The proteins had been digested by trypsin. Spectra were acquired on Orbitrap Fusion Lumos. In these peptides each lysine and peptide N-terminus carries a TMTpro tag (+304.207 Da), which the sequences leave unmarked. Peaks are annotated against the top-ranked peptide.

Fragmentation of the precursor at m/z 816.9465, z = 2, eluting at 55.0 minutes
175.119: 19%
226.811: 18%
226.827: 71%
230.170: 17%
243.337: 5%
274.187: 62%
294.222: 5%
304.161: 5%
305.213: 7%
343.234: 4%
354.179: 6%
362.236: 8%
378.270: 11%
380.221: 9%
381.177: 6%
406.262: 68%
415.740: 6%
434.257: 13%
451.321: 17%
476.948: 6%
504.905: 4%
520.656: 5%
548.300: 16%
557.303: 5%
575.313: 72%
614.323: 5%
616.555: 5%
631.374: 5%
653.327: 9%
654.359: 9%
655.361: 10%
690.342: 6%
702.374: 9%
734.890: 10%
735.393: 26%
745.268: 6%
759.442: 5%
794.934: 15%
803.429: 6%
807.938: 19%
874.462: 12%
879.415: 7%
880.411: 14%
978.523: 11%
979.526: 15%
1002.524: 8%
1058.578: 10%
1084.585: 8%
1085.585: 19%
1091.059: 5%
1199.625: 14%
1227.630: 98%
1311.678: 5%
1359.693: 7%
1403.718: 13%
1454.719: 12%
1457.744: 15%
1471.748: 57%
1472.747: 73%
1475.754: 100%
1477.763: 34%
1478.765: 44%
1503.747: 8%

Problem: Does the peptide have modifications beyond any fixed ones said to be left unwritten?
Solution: None to report.

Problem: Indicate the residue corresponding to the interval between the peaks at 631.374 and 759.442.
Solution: The gap is 128.068, which matches glutamine (Q), residue mass 128.059.

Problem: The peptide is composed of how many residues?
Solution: Residue count: 12.

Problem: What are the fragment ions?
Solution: 175.119: y(1) | 304.161: y(2) | 575.313: y(5) | 690.342: y(6) | 803.429: y(7) | 874.462: y(8) | 1002.524: y(9) | 1227.630: y(11) | 614.323: y(11)^2 | 406.262: b(1) | 631.374: b(3) | 759.442: b(4) | 1058.578: b(7) | 557.303: y(5)-18 | 378.270: a(1) | 807.938: precursor-18^2 | 354.179: internal-PQQ | 653.327: internal-PQQALD | 305.213: whole tag

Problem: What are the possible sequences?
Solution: TPQQALDTAVER - 99%
Likely also present: ENPGIYPPADVR/2 at m/z 816.44, with 274.187: y(2) | 548.300: b(2) | 654.359: y(6) | 702.374: b(4) | 978.523: b(6) | 1084.585: y(10)